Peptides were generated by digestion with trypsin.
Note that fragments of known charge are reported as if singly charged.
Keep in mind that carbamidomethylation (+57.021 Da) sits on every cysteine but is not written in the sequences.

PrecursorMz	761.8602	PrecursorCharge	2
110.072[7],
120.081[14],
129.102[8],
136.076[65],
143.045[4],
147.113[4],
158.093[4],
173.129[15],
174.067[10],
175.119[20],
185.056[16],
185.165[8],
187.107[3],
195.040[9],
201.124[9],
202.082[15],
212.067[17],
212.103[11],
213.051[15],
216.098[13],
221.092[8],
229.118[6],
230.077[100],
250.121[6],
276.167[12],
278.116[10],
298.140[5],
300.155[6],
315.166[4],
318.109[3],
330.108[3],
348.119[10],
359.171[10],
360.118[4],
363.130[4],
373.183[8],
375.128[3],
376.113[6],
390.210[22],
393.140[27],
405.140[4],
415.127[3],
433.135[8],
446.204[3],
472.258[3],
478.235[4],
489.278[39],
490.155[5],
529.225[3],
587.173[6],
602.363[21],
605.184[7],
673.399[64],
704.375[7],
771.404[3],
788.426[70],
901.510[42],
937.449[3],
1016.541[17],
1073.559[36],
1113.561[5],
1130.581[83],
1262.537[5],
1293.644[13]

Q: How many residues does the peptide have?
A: 14 amino acid residues.

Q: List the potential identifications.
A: DNYGGDIDAIVNTR, 99%

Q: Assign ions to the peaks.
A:
* 230.077 = b2+
* 1130.581 = y11+
* 788.426 = y7+
* 136.076 = Imm-Y
* 673.399 = y6+
* 901.510 = y8+
* 489.278 = y4+
* 1073.559 = y10+
* 393.140 = b3+
* 390.210 = y3+
* 602.363 = y5+
* 175.119 = y1+
* 212.067 = b2-H2O+
* 1016.541 = y9+
* 213.051 = b2-NH3+
* 202.082 = a2+
* 216.098 = internal NT
* 1293.644 = y12+
* 276.167 = y2+
* 278.116 = internal NY
* 201.124 = internal DI-CO
* 373.183 = y3-NH3+
* 433.135 = b4-NH3+
* 221.092 = internal YG
* 605.184 = b6-NH3+
* 229.118 = internal DI
* 376.113 = b3-NH3+
* 300.155 = internal IDA
* 490.155 = b5-NH3+
* 1113.561 = y11-NH3+
* 315.166 = internal VNT
* 158.093 = y1-NH3+
* 375.128 = b3-H2O+
* 771.404 = y7-NH3+

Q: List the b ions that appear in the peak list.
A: b2 and b3.

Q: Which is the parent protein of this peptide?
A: Puff-specific protein Bx42 (LOC118276925, A0A2H1V407, Spodoptera frugiperda), residues 463 to 476 (not unique: other genes encoding it, 1).

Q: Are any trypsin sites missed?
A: Zero missed sites.

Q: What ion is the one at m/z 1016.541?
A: The ion y9+ gives the peak at m/z 1016.541; it corresponds to the last 9 residues (DIDAIVNTR), charge 1+.